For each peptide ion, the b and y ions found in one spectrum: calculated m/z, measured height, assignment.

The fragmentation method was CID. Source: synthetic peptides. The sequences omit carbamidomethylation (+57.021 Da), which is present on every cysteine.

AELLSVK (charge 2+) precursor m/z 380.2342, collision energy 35
147.113 1 y(1)
201.087 44 b(2)
246.181 2 y(2)
280.194 2 y(5)++
314.171 11 b(3)
333.213 11 y(3)
427.255 4 b(4)
446.297 22 y(4)
514.287 2 b(5)
559.381 100 y(5)
688.424 3 y(6)

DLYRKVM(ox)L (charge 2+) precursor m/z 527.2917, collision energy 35
229.118 5 b(2)
279.137 8 y(2)
378.206 4 y(3)
388.227 3 b(6)++
392.182 1 b(3)
413.236 19 y(6)++
461.744 14 b(7)++
469.778 100 y(7)++
506.301 3 y(4)
548.283 3 b(4)
662.402 3 y(5)
676.378 10 b(5)
775.446 15 b(6)
825.465 7 y(6)

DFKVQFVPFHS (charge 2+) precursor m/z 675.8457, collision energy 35
243.109 9 y(2)
263.103 1 b(2)
383.200 2 b(6)++
390.177 3 y(3)
391.198 7 b(3)
481.261 2 b(8)++
487.230 100 y(4)
490.266 33 b(4)
544.798 33 y(9)++
554.795 1 b(9)++
586.298 25 y(5)
618.325 67 b(5)
623.324 58 b(10)++
733.367 22 y(6)
765.393 15 b(6)
861.425 27 y(7)
864.461 80 b(7)
960.494 40 y(8)
961.514 19 b(8)
1088.589 2 y(9)
1108.583 15 b(9)

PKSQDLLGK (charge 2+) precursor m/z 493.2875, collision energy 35
147.113 2 y(1)
204.134 12 y(2)
226.155 26 b(2)
313.187 3 b(3)
317.218 7 y(3)
380.714 2 y(7)++
430.302 31 y(4)
441.246 8 b(4)
444.761 25 y(8)++
545.329 6 y(5)
556.273 25 b(5)
669.357 6 b(6)
673.388 8 y(6)
760.420 100 y(7)
782.441 22 b(7)
839.462 13 b(8)
888.515 7 y(8)

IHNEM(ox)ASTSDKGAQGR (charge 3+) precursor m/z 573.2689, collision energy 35
251.150 19 b(2)
308.680 2 y(6)++
365.193 2 b(3)
366.193 2 y(7)++
431.236 1 y(4)
488.258 10 y(5)
494.236 1 b(4)
503.749 3 y(10)++
539.268 4 y(11)++
551.727 57 b(10)++
612.786 4 y(12)++
616.353 2 y(6)
677.307 8 y(13)++
712.308 2 b(6)
731.379 2 y(7)
734.328 100 y(14)++
802.858 2 y(15)++
1102.447 2 b(10)

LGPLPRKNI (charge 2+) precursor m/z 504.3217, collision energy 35
246.145 1 y(2)
268.166 5 b(3)
314.200 1 y(5)++
370.742 2 y(6)++
374.240 2 y(3)
381.250 6 b(4)
419.269 68 y(7)++
438.774 23 b(8)++
447.780 100 y(8)++
478.302 2 b(5)
627.394 44 y(5)
634.404 3 b(6)
740.478 3 y(6)
762.498 6 b(7)
837.531 5 y(7)
894.552 3 y(8)

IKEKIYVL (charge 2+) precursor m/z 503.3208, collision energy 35
231.170 6 y(2)
242.186 12 b(2)
371.229 8 b(3)
388.239 3 b(6)++
394.234 2 y(3)
437.773 100 b(7)++
446.779 25 y(7)++
612.408 9 b(5)
635.413 6 y(5)
764.455 51 y(6)
775.471 12 b(6)
874.540 20 b(7)
892.550 4 y(7)

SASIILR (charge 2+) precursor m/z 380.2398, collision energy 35
159.076 26 b(2)
175.119 5 y(1)
246.108 7 b(3)
288.203 10 y(2)
301.205 10 y(5)++
359.193 12 b(4)
401.287 33 y(3)
472.277 5 b(5)
514.371 14 y(4)
585.361 2 b(6)
601.403 100 y(5)